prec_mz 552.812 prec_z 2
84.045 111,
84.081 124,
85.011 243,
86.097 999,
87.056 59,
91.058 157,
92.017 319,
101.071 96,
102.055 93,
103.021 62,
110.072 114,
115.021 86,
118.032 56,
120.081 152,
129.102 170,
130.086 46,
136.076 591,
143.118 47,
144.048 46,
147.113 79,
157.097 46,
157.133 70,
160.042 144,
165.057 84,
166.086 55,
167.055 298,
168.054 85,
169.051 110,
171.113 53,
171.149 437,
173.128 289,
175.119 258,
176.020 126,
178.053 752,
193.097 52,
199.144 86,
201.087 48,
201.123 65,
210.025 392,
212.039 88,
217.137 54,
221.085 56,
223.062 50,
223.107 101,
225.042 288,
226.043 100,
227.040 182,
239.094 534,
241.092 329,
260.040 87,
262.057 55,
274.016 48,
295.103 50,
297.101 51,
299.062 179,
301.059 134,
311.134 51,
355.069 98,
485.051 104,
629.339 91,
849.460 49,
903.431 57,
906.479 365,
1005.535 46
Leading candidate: VVGGYQVNIR, probability 0.90
Share of listed intensity explained: 29% | Bonds covered: 3 of 9 | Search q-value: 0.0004 | From protein: Zona pellucida sperm-binding protein 2 (Zp2, P20239) | Position in protein: 106-115 | Taxon: Mus musculus | Measured neutral mass: 1103.609 Da
Marked peaks:
84.045 111 imm(Q-NH3),
84.081 124 ?,
85.011 243 ?,
86.097 999 imm(L/I),
87.056 59 imm(N),
91.058 157 ?,
92.017 319 ?,
101.071 96 imm(Q),
102.055 93 ?,
103.021 62 ?,
110.072 114 ?,
115.021 86 ?,
118.032 56 ?,
120.081 152 ?,
129.102 170 ?,
130.086 46 ?,
136.076 591 imm(Y),
143.118 47 ?,
144.048 46 ?,
147.113 79 ?,
157.097 46 ?,
157.133 70 ?,
160.042 144 ?,
165.057 84 ?,
166.086 55 ?,
167.055 298 ?,
168.054 85 ?,
169.051 110 ?,
171.113 53 ?,
171.149 437 a2+,
173.128 289 ?,
175.119 258 y1+,
176.020 126 ?,
178.053 752 ?,
193.097 52 ?,
199.144 86 b2+,
201.087 48 ?,
201.123 65 ?,
210.025 392 ?,
212.039 88 ?,
217.137 54 ?,
221.085 56 ?,
223.062 50 ?,
223.107 101 ?,
225.042 288 ?,
226.043 100 ?,
227.040 182 ?,
239.094 534 ?,
241.092 329 ?,
260.040 87 ?,
262.057 55 ?,
274.016 48 ?,
295.103 50 ?,
297.101 51 ?,
299.062 179 ?,
301.059 134 ?,
311.134 51 ?,
355.069 98 ?,
485.051 104 ?,
629.339 91 ?,
849.460 49 y7+,
903.431 57 ?,
906.479 365 y8+,
1005.535 46 ?

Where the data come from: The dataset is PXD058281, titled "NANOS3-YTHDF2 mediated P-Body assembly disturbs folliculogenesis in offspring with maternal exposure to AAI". Sample origin: Mus musculus. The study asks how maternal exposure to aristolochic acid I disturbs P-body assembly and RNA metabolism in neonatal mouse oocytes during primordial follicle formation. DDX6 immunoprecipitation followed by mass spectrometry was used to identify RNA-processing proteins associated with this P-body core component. Sample conditions: extract: DDX6 immunoprecipitation. enzyme=trypsin. Setup: Q Exactive HF, HCD.